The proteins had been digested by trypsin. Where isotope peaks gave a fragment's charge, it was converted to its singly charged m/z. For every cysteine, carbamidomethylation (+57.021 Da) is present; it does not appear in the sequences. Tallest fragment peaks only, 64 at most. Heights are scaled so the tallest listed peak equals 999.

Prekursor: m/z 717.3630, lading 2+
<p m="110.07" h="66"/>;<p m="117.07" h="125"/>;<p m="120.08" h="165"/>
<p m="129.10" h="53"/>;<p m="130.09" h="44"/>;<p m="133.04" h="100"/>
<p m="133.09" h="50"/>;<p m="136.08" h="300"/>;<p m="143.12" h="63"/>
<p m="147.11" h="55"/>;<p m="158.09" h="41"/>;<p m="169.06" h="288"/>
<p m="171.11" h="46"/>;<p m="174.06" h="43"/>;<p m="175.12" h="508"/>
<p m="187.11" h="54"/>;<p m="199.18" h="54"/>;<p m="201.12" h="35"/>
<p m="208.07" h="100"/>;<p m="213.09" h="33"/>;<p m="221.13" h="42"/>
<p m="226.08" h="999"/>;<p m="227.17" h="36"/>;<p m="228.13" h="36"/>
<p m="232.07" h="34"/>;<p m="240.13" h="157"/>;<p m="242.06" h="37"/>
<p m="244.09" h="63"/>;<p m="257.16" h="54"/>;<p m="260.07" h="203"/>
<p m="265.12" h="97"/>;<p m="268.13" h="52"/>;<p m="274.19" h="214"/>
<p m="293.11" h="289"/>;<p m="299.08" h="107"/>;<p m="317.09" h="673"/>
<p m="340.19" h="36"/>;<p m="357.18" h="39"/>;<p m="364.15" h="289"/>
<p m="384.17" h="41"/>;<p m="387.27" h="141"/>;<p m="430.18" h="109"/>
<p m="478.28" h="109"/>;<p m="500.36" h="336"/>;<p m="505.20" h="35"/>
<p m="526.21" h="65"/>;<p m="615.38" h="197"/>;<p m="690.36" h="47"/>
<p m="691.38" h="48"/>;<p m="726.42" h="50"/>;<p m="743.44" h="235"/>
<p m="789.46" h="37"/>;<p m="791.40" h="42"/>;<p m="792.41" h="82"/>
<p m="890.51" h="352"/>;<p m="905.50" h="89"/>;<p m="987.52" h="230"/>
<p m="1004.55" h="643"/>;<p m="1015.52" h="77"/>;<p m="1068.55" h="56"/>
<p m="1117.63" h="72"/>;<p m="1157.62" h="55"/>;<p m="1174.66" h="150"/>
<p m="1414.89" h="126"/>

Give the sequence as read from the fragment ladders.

The 2+ precursor ion, m/z 717.3630, has neutral mass 1432.711 Da.

Here is the y series, read from the C-terminus and starting from water plus a proton (19.018):
y1 175.12: +156.10 = R
y2 274.19: +99.07 = V
y3 387.27: +113.08 = L/I
y4 500.36: +113.09 = L/I
y5 615.38: +115.02 = D
y6 743.44: +128.06 = Q
y7 890.51: +147.07 = F
y8 1004.55: +114.04 = N
y9 1117.63: +113.08 = L/I
y10 1174.66: +57.03 = G
Subtracting the last y ion from MH+: 259.06 = a gap that this step does not resolve

b series | from N-terminus | start H+ (1.007):
b 260.07: +259.06 = a gap that this step does not resolve
b 317.09: +57.02 = G
b 430.18: +113.09 = L/I

Combined: [259.06]GLNFQDLLVR. These steps give only the mass of each gap. Any L could be I.

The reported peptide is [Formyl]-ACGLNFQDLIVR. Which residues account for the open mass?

- [Formyl]-AC[Carbamidomethyl]: calculated 259.063, observed 259.06
Peptide mass: 1432.713 Da (calculated).

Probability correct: 85%
Ion assignments:
imm(F) 120.08
imm(C(cam)) 133.04
internal-GL-CO 143.12
y1-NH3 158.09
internal-GL 171.11
y1 175.12
internal-LI-CO 199.18
internal-LI 227.17
internal-LN 228.13
a2 232.07
b2-H2O 242.06
internal-QD 244.09
y2-NH3 257.16
b2 260.07
y2 274.19
b3-H2O 299.08
b3 317.09
internal-QDL 357.18
y3 387.27
b4 430.18
y4 500.36
b5-H2O 526.21
y5 615.38
y6-NH3 726.42
y6 743.44
y7 890.51
y8-NH3 987.52
y8 1004.55
y9 1117.63
y10-NH3 1157.62
y10 1174.66